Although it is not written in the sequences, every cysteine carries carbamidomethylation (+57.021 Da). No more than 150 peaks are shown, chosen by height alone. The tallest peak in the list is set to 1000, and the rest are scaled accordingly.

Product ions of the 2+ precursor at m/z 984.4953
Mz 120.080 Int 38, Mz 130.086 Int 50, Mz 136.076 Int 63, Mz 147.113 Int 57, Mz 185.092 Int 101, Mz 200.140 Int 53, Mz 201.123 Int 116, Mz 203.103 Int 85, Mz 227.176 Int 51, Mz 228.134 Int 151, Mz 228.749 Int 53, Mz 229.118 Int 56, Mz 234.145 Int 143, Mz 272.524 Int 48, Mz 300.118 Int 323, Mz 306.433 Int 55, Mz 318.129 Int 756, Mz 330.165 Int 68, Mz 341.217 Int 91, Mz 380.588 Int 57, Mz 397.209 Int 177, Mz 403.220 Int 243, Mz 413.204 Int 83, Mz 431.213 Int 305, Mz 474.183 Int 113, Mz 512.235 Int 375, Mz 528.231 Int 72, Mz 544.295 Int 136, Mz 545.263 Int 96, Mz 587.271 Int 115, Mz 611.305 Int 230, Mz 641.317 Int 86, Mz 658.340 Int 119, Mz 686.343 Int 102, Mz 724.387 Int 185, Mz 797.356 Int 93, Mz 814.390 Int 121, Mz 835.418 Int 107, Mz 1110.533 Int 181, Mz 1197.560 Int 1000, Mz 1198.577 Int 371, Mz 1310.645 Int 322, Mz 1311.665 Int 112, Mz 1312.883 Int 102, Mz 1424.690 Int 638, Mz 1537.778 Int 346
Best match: TTDILNISEEQLVDYSK
Posterior probability: 99%
Other contenders: n/a
Molecular formula: C85H138N20O33; Theoretical neutral mass: 1966.9735 Da; Matched intensity: 83%; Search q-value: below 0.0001; Residues whose order the peaks leave open: E9-Q11
Fragment matches:
130.086,y1-NH3+
136.076,imm. Y
147.113,y1+
185.092,b2-H2O+
200.140,internal LN-CO
201.123,internal IS
203.103,b2+
227.176,internal IL
228.134,internal LN
229.118,internal DI
234.145,y2+
300.118,b3-H2O+
318.129,b3+
330.165,internal TDI
341.217,internal ILN
397.209,y3+
403.220,a4+
413.204,b4-H2O+
431.213,b4+
474.183,internal SEEQ
512.235,y4+
544.295,b5+
611.305,y5+
641.317,b6-NH3+
658.340,b6+
724.387,y6+
835.418,y7-NH3+
1110.533,y9+
1197.560,y10+
1310.645,y11+
1424.690,y12+
1537.778,y13+

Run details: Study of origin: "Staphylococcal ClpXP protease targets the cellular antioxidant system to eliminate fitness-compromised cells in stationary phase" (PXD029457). The sample material stems from Staphylococcus aureus. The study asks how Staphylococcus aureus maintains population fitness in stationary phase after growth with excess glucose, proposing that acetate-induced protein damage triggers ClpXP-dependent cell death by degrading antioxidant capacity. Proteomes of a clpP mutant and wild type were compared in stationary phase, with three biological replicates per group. Proteolytic enzyme: trypsin. Instrument = Orbitrap Fusion Lumos.